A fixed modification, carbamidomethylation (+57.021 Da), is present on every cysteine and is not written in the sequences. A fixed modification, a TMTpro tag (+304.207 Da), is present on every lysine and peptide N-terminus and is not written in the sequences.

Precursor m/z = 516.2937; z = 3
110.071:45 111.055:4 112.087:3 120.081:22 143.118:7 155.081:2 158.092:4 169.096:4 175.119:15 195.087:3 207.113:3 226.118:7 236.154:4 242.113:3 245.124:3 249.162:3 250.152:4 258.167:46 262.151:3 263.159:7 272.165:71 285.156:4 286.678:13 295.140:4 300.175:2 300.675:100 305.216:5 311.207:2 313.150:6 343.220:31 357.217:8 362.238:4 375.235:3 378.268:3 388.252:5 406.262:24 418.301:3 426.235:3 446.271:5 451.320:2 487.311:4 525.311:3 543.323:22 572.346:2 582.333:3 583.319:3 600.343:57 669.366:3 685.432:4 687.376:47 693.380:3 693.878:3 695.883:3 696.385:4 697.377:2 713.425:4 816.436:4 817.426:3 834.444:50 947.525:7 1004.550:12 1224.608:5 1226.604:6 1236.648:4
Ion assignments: y1 175.119; y2 262.151; y3 375.235; y4 446.271; y7 687.376; y8 834.444; b1 406.262; b2 543.323; b2²⁺ 272.165; b3 600.343; b3²⁺ 300.675; b4 713.425; b4²⁺ 357.217; b6 947.525; b7 1004.550; y1-NH3 158.092; y2-NH3 245.124; y6-NH3 583.319; y7-H2O 669.366; y8-H2O 816.436; y8-NH3 817.426; b2-H2O 525.311; b2-H2O²⁺ 263.159; b3-H2O 582.333; a1 378.268; a3 572.346; a4 685.432; int. GP 155.081; int. PA 169.096; int. HG 195.087; int. GPA 226.118; int. SGP 242.113; int. SGPA 313.150; imm H 110.071; imm R-NH3 112.087; imm F 120.081; whole tag 305.216
Best hit: THGIFSGPAISR - 0.99
Elemental formula: C63[13C]7H112N18[15N]2O19
Monoisotopic mass: 1545.8588 Da
Error: +0.3 ppm
Intensity explained: 76%
Bond coverage: 11 of 11
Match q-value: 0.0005
Observed mass: 1545.859 Da
Termini: one end was not made by the enzyme
Order not shown by the fragments: none

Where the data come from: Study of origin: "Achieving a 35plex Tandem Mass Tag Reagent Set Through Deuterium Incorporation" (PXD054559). The biological material was derived from Homo sapiens. Sample details: material: cells. Cleavage enzyme: trypsin. Tandem mass spectra were obtained by HCD.